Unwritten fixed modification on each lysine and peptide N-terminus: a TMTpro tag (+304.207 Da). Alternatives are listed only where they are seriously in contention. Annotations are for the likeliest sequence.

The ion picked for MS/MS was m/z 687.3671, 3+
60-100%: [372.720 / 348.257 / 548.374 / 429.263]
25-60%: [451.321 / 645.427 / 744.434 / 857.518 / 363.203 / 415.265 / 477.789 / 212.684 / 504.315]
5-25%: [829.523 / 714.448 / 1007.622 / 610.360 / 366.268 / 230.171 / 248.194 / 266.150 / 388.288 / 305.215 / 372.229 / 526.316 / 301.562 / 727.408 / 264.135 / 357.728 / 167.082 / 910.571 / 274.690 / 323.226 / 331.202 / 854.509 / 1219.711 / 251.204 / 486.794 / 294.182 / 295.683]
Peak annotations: 451.32 y1 +K, 548.37 y2 +P, 274.69 y2++, 645.43 y3 +P, 295.68 b2++ +RE, 331.20 b3++ +A, 714.45 y4-H3PO4, 357.73 y4-H3PO4++, 910.57 y6-H3PO4, 1007.62 y7-H3PO4, 504.32 y7-H3PO4++, 744.43 b4-H3PO4, 372.72 b4-H3PO4++, 857.52 b5-H3PO4, 429.26 b5-H3PO4++, 477.79 b6-H3PO4++, 526.32 b7-H3PO4++, 294.18 int(PPV), 305.22 tag ion
Possible identities:
1. REAT(ph)LPPVS(ph)PPK | 99%
PTMs: phosphorylation on T4 and phosphorylation on S9
Elemental formula: C74[13C]14H150N18[15N]4O29P2
Theoretical neutral mass: 2059.0765 Da
Bonds covered: 5 of 11
Source protein: Eukaryotic translation initiation factor 4 gamma 1 (Eif4g1, Q6NZJ6)
Organism: Mus musculus

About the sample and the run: Organism(s): Mus musculus. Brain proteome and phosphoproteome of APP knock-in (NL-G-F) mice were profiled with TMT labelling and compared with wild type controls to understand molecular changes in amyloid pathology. Conditions of this sample: material: brain. Protease used: trypsin. Acquired on Q Exactive HF with HCD.